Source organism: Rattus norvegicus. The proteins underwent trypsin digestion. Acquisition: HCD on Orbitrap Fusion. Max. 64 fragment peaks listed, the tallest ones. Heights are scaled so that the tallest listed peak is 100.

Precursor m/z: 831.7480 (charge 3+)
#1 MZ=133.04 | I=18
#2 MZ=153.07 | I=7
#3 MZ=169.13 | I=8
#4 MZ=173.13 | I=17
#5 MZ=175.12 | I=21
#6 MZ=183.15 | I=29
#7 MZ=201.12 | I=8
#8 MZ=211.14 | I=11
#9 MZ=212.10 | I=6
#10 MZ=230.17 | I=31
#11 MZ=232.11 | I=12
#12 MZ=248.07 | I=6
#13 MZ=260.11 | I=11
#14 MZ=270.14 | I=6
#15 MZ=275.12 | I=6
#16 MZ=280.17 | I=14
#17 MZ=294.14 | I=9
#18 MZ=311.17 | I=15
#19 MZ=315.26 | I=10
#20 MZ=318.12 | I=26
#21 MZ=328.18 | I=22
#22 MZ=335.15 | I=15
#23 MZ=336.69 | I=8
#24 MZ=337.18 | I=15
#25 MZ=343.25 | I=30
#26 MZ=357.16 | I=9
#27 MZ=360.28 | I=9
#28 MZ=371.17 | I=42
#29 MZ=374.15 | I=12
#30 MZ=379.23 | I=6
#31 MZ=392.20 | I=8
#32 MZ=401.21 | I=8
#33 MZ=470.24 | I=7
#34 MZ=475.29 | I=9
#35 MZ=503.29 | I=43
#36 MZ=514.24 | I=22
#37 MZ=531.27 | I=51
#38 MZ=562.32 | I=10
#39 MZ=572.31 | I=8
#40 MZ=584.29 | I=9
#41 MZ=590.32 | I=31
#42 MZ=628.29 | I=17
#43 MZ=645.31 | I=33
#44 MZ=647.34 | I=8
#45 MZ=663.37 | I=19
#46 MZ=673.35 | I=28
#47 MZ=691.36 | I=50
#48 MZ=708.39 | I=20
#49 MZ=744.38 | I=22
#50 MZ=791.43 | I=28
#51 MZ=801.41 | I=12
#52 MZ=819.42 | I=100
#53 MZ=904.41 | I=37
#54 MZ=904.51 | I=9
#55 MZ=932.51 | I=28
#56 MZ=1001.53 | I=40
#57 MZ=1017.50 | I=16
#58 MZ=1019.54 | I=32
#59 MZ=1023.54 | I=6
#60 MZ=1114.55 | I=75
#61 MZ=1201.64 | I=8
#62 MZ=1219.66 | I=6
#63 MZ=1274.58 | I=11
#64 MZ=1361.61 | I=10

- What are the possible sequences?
  [+229.1629]-LC[+57.0215]STQLSLSC[+57.0215]PLC[+57.0215]VNPVC[+57.0215]R - firm

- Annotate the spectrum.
  133.04 Imm-C(cam) | 173.13 int(LS-CO) | 175.12 y1 | 183.15 int(PL-CO) | 201.12 int(LS) | 211.14 int(PL) | 212.10 int(NP) | 230.17 intact tag | 232.11 int(C[+57.0215]V-CO) | 248.07 int(C[+57.0215]S) | 260.11 int(C[+57.0215]V) | 311.17 int(VNP) | 315.26 a1 | 318.12 y2-NH3 | 335.15 y2 | 343.25 b1 | 357.16 int(PVC[+57.0215]) | 371.17 int(C[+57.0215]PL) | 374.15 int(C[+57.0215]VN) | 470.24 int(PLC[+57.0215]V) | 475.29 a2 | 503.29 b2 | 514.24 y4-NH3 | 531.27 y4 | 562.32 a3 | 572.31 b3-H2O | 584.29 int(PLC[+57.0215]VN) | 590.32 b3 | 628.29 y5-NH3 | 645.31 y5 | 663.37 a4 | 673.35 b4-H2O | 691.36 b4 | 744.38 y6 | 791.43 a5 | 801.41 b5-H2O | 819.42 b5 | 904.41 y7 | 904.51 a6 | 932.51 b6 | 1001.53 b7-H2O | 1017.50 y8 | 1019.54 b7 | 1114.55 y9 | 1201.64 b9-H2O | 1219.66 b9 | 1274.58 y10 | 1361.61 y11

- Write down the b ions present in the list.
  b1, b2, b3, b4, b5, b6, b7 and b9.